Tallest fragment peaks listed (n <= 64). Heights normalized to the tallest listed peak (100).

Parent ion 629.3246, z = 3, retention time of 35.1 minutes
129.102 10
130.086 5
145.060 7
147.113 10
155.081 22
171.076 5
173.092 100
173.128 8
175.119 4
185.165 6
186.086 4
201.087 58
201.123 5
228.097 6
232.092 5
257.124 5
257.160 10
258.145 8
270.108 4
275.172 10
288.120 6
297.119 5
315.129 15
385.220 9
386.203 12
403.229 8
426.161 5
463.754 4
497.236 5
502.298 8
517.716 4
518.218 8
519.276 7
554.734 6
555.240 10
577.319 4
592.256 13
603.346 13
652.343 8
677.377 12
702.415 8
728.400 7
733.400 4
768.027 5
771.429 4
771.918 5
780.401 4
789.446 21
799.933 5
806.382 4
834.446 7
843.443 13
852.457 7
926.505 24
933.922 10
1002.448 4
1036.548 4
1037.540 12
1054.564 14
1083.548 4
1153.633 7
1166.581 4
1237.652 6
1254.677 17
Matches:
* AESGSTVTVQHSVTVQQK	99%
Modified residues: none
Elemental formula: C78H132N24O30
Share of listed intensity explained: 71%
Bonds covered: 14 of 17
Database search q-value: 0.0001
Species: Marchantia polymorpha
Observed mass: 1884.952 Da
Interpreted peaks:
| m/z | ion |
|---|---|
| 129.102 | y1-H2O |
| 130.086 | y1-NH3 |
| 145.060 | internal SG |
| 147.113 | y1 |
| 173.092 | a2 |
| 173.128 | internal TV-CO |
| 201.087 | b2 |
| 201.123 | internal TV |
| 232.092 | internal SGS |
| 257.124 | internal QQ |
| 257.160 | y2-H2O |
| 258.145 | y2-NH3 |
| 270.108 | b3-H2O |
| 275.172 | y2 |
| 288.120 | b3 |
| 385.220 | y3-H2O |
| 386.203 | y3-NH3 |
| 403.229 | y3 |
| 463.754 | y8^2+ |
| 502.298 | y4 |
| 519.276 | y9-NH3^2+ |
| 577.319 | y10^2+ |
| 603.346 | y5 |
| 677.377 | y12^2+ |
| 702.415 | y6 |
| 789.446 | y7 |
| 799.933 | y15^2+ |
| 834.446 | y16-H2O^2+ |
| 843.443 | y16^2+ |
| 926.505 | y8 |
| 1036.548 | y9-H2O |
| 1037.540 | y9-NH3 |
| 1054.564 | y9 |
| 1153.633 | y10 |
| 1237.652 | y11-NH3 |
| 1254.677 | y11 |

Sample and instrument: The sample analysed here came from Marchantia polymorpha. The proteins were cleaved with trypsin. Which instrument and fragmentation? Orbitrap Exploris 480 and HCD.